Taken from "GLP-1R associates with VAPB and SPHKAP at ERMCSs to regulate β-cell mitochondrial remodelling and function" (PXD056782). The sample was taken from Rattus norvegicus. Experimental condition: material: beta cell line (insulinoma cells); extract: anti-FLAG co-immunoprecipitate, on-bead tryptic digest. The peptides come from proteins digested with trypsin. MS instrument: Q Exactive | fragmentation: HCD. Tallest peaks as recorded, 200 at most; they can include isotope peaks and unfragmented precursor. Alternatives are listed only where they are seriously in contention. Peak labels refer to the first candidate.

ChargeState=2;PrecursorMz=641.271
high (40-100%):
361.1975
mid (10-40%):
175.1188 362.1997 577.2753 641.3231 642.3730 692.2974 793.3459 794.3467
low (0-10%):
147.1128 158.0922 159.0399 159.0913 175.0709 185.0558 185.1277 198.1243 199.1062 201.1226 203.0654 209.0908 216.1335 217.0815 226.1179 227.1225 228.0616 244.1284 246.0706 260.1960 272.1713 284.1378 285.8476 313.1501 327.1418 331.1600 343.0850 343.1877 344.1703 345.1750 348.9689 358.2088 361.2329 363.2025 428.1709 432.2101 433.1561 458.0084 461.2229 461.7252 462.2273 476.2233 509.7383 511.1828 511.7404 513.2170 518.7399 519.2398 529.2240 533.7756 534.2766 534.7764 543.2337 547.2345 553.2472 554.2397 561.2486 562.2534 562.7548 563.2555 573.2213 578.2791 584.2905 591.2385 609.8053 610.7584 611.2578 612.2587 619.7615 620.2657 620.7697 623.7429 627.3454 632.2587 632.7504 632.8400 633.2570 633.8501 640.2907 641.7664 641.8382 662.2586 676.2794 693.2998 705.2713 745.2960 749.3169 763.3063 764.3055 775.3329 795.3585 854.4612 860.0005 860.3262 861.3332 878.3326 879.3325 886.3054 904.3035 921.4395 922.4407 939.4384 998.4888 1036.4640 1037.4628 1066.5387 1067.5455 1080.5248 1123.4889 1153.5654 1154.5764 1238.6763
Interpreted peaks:
  158.0922 y1-17
  159.0399 b1
  159.0913 immonium W
  175.0709 int(SD-28)
  175.1188 y1
  185.0558 int(SD-18)
  203.0654 int(SD)
  216.1335 int(DK-28)
  217.0815 int(TD)
  228.0616 b2-18
  244.1284 int(DK)
  246.0706 b2
  313.1501 int(SDK-18)
  331.1600 int(SDK)
  343.0850 b3-18
  343.1877 y2-18
  344.1703 y2-17
  345.1750 int(DKT)
  361.1975 y2
  362.1997 y2 isotope
  363.2025 y2 2nd isotope
  432.2101 int(SDKT)
  433.1561 int(TDTD)
  461.2229 y7^2
  461.7252 y7^2 isotope
  462.2273 y7^2 2nd isotope
  476.2233 y3
  509.7383 y8-18^2
  518.7399 y8^2
  553.2472 y9-18^2
  562.2534 y9^2
  562.7548 y9^2 isotope
  563.2555 y9^2 2nd isotope
  573.2213 b5-17
  577.2753 y4
  578.2791 y4 isotope
  632.2587 parent-18^2
  632.7504 parent-17^2
  692.2974 y5
  693.2998 y5 isotope
  705.2713 b6
  775.3329 y6-18
  793.3459 y6
  794.3467 y6 isotope
  921.4395 y7
  922.4407 y7 isotope
  1036.4640 y8
  1037.4628 y8 isotope
  1123.4889 y9
Best hit: (carb)-DSDKTDTDWR
Certainty: 0.90
Could also be: n/a
Theoretical neutral mass: 1280.5269 Da; Matched intensity: 62%; Source protein: Eukaryotic translation initiation factor 4B (Eif4b, Q5RKG9); Location: 191-200; Taxon: Rattus norvegicus